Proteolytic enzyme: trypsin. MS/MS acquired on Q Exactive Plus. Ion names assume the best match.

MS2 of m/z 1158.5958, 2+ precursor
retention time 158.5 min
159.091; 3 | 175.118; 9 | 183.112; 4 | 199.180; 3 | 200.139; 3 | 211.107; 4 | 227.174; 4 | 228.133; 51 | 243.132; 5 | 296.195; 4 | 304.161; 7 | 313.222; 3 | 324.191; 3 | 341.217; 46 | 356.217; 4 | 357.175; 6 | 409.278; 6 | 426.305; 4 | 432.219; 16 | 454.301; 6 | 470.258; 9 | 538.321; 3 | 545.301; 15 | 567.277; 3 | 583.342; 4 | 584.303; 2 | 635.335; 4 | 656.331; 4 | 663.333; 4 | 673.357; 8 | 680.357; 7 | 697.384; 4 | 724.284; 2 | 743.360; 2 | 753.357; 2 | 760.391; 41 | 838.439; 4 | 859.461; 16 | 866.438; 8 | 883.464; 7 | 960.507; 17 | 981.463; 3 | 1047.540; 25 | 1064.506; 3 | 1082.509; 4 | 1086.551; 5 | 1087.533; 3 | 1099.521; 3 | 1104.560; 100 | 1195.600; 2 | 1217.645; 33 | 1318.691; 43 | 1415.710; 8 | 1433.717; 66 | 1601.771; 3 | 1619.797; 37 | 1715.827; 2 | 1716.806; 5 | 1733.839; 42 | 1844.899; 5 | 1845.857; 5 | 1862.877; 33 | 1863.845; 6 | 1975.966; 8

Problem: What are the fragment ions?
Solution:
  159.091 immonium W
  175.118 y1
  199.180 int. LL-CO
  200.139 a2
  211.107 b2-NH3
  227.174 int. LL
  228.133 b2
  243.132 int. LE
  304.161 y2
  313.222 a3
  324.191 b3-NH3
  341.217 b3
  356.217 int. LLE
  357.175 int. LEN
  426.305 a4
  432.219 y3
  454.301 b4
  470.258 int. NLLE
  545.301 y4
  583.342 b5
  656.331 y5-NH3
  673.357 y5
  680.357 b6-NH3
  697.384 b6
  743.360 y6-NH3
  760.391 y6
  859.461 y7
  866.438 b7-NH3
  883.464 b7
  960.507 y8
  981.463 b8-NH3
  1047.540 y9
  1082.509 b9-NH3
  1086.551 y10-H2O
  1087.533 y10-NH3
  1104.560 y10
  1195.600 b10-NH3
  1217.645 y11
  1318.691 y12
  1415.710 y13-H2O
  1433.717 y13
  1601.771 y14-H2O
  1619.797 y14
  1715.827 y15-H2O
  1716.806 y15-NH3
  1733.839 y15
  1845.857 y16-NH3
  1862.877 y16
  1975.966 y17

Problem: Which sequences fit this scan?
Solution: LNLLENWDTLGSTVSQLQER (high)

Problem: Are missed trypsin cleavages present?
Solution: No site was missed.